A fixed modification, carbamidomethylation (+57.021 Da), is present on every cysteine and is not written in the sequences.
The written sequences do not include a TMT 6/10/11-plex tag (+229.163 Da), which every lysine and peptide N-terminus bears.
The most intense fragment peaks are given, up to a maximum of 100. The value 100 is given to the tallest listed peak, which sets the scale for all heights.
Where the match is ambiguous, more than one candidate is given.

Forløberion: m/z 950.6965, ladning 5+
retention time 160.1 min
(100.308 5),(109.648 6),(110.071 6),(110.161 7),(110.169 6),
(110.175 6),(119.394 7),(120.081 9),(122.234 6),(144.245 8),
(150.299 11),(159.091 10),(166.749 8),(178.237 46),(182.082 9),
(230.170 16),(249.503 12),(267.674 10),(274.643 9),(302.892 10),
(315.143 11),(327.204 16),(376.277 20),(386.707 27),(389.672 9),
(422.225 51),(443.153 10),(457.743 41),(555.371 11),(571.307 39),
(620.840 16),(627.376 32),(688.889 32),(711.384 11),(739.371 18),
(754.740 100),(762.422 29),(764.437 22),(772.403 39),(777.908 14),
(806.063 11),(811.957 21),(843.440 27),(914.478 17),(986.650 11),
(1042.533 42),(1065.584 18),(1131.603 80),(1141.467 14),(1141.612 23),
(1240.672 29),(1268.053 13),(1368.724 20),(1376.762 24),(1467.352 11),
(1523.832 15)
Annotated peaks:
* 376.277 = y1
* 627.376 = y3
* 764.437 = y4
* 1065.584 = y7
* 1376.762 = y10
* 688.889 = y10++
* 1523.832 = y11
* 762.422 = y11++
* 811.957 = y12++
* 1131.603 = y18++
* 754.740 = y18+++
* 772.403 = b6
* 843.440 = b7
* 914.478 = b8
* 1042.533 = b9
* 1141.612 = b10
* 1240.672 = b11
* 1368.724 = b12
* 315.143 = int(QW)
* 327.204 = int(QVV)
* 110.071 = H immonium
* 120.081 = F immonium
* 159.091 = W immonium
* 230.170 = intact tag
Peptide matches:
  GSTPEAAAQVVQWVSFADSDIVPPASTWVFPTLGIMHHNK [fairly confident, 90%]
Molecular formula: C212[13C]8H332N52[15N]2O61S | Intensity explained: 58% | Bond coverage: 15 of 39 | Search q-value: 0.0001 | Neutral mass: 4748.446 Da | Residues whose order the peaks leave open: G1-A6, W13-V22, P23-W28, P31-L33, G34-M36, H38-N39

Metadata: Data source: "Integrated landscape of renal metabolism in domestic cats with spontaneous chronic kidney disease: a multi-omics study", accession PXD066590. Material from Felis catus was analysed. Sample details: material: kidney medulla. Peptides were produced with trypsin as the protease. Run on Orbitrap Fusion Lumos.